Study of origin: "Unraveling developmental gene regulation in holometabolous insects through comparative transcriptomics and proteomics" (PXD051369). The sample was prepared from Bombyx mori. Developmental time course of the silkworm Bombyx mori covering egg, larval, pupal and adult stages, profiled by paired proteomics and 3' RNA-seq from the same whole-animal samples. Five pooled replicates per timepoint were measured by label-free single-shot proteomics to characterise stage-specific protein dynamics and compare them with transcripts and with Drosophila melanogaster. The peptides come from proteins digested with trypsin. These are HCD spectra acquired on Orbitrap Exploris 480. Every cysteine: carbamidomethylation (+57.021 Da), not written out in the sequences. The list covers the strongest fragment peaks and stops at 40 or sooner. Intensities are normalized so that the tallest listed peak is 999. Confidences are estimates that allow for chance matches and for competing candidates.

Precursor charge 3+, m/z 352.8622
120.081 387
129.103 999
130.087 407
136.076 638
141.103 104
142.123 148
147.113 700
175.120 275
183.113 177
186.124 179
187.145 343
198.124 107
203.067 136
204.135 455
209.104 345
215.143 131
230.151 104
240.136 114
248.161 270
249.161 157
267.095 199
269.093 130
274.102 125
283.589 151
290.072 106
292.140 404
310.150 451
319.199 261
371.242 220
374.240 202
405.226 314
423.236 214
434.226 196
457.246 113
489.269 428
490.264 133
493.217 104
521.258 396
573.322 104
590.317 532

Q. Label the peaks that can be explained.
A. 147.113: y1 | 248.161: y2 | 319.199: y3 | 434.226: y4 | 521.258: y5 | 209.104: b2 | 310.150: b3 | 423.236: b4 | 129.103: y1-18 | 130.087: y1-17 | 230.151: y2-18 | 292.140: b3-18 | 405.226: b4-18 | 274.102: int. SDA

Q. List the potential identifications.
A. AHTILSDATK, confident